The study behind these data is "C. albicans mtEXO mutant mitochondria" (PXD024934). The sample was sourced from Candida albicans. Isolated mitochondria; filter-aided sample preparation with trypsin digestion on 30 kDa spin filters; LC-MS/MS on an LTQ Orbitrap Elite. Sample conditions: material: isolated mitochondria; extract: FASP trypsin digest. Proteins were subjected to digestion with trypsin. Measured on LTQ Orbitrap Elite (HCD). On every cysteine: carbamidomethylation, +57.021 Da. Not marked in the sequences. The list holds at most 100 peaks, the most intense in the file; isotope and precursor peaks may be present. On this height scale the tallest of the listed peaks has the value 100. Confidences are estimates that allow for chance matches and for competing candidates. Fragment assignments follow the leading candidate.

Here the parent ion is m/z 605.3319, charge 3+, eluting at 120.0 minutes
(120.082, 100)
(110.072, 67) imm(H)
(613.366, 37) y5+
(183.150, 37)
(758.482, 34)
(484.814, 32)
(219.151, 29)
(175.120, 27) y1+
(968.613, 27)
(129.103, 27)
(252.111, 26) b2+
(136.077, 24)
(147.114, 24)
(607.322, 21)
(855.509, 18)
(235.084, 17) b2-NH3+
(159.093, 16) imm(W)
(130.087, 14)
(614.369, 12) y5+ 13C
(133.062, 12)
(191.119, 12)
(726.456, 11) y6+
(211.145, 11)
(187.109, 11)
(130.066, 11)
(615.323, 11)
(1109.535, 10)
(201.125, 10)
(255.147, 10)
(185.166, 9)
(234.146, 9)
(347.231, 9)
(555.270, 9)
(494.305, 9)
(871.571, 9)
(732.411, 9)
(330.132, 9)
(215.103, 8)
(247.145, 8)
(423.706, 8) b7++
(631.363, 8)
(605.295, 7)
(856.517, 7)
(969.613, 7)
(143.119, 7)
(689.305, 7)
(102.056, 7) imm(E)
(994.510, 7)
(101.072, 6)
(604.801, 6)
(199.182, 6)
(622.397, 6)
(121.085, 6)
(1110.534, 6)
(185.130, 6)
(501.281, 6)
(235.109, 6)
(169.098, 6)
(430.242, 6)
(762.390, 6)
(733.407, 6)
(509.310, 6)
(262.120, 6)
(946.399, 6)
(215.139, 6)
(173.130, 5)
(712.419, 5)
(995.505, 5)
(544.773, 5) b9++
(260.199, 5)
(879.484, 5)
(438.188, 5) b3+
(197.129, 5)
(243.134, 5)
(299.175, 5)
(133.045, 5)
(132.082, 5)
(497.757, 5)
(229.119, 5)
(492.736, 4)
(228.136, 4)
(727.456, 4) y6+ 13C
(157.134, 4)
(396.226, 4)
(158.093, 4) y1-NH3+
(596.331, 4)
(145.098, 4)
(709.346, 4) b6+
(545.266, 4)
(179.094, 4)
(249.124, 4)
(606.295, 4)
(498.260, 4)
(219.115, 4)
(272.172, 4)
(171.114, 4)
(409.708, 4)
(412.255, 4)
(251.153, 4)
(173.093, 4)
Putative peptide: NHWALSHLELPLLDR (confidence 0.99)
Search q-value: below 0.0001 | Taxon: Candida albicans | Observed mass: 1812.974 Da